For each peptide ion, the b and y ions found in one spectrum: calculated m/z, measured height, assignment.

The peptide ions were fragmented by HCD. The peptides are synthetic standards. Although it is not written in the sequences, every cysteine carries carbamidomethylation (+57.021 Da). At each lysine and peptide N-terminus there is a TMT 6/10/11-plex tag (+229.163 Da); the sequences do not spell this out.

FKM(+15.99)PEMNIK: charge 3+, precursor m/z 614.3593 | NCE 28
367.752 [6665] b2++
376.276 [10000] y1
441.270 [6665] b3++
489.360 [3333] y2
554.317 [6665] b5++
603.403 [6665] y3
619.838 [3333] b6++
734.443 [6665] y4
960.539 [3333] y6

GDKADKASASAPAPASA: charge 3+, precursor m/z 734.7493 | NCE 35
177.087 [405] y2
248.124 [946] y3
345.177 [1351] y4
402.219 [675] b2
416.214 [3242] y5
473.274 [1621] b5++
513.267 [135] y6
584.304 [540] y7
651.903 [405] b6++
730.937 [1081] b8++
766.456 [405] b9++
809.972 [6755] b10++
830.514 [135] b4
845.491 [1081] b11++
894.017 [10000] b12++
929.536 [1351] b13++
945.541 [811] b5
978.062 [946] b14++
1013.580 [270] b15++

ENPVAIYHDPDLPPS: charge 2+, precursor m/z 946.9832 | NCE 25
203.103 [600] y2
300.155 [10000] y3
359.213 [200] b1
413.239 [400] y4
473.256 [300] b2
577.314 [300] b8++
625.319 [1700] y6
634.827 [2300] b9++
669.377 [300] b4
683.354 [200] b10++
740.867 [3899] b11++
797.409 [9399] b12++
845.936 [2800] b13++
853.498 [1300] b6
877.405 [300] y8
894.462 [300] b14++
1016.561 [700] b7
1040.468 [400] y9
1153.620 [400] b8
1268.647 [1500] b9
1480.727 [400] b11
1593.811 [1600] b12

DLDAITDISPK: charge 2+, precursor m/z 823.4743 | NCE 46
345.197 [5400] b1
376.276 [2200] y1
458.281 [1100] b2
473.328 [4900] y2
560.361 [1300] y3
573.308 [10000] b3
644.345 [4099] b4
673.445 [600] y4
757.429 [1300] b5
788.472 [200] y5
858.477 [300] b6
889.519 [200] y6
973.504 [2500] b7